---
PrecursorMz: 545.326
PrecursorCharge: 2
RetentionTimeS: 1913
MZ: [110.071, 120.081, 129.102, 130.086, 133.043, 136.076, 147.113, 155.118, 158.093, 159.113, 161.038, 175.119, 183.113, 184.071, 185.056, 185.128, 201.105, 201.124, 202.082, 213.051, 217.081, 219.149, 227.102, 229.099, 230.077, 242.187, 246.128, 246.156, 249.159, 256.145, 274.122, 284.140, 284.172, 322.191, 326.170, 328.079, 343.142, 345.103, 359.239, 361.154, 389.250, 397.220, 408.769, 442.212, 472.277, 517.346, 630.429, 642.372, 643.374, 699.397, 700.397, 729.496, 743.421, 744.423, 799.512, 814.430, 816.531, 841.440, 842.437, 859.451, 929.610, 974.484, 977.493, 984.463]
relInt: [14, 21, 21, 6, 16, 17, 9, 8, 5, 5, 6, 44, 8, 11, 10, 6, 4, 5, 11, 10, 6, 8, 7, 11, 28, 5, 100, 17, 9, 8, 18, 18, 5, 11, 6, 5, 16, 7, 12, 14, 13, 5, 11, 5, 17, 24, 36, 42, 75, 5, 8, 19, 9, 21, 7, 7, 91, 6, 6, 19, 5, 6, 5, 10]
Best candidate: C(cam)LSVLKTLR
Est. probability: 0.99
Intensity explained: 44% | Backbone bonds with an ion: 7 of 8 | Observed mass: 1088.637 Da
Assigned peaks:
- 175.119: y1
- 389.250: y3
- 517.346: y4
- 630.429: y5
- 729.496: y6
- 816.531: y7
- 408.769: y7^2
- 929.610: y8
- 274.122: b2
- 361.154: b3
- 158.093: y1-NH3
- 343.142: b3-H2O
- 442.212: b4-H2O
- 133.043: a1
- 246.128: a2
- 183.113: int(LS-H2O)
- 201.124: int(LS)
- 242.187: int(LK)
Likely co-fragmented peptide: NDDTPWIAR, 2+, precursor 544.26. Ions: b2 230.077, y2 246.156, b3 345.103, y3 359.239, y5 642.372, y6 743.421

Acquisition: Ion dissociation was performed by HCD. These are synthetic peptides, not a digest.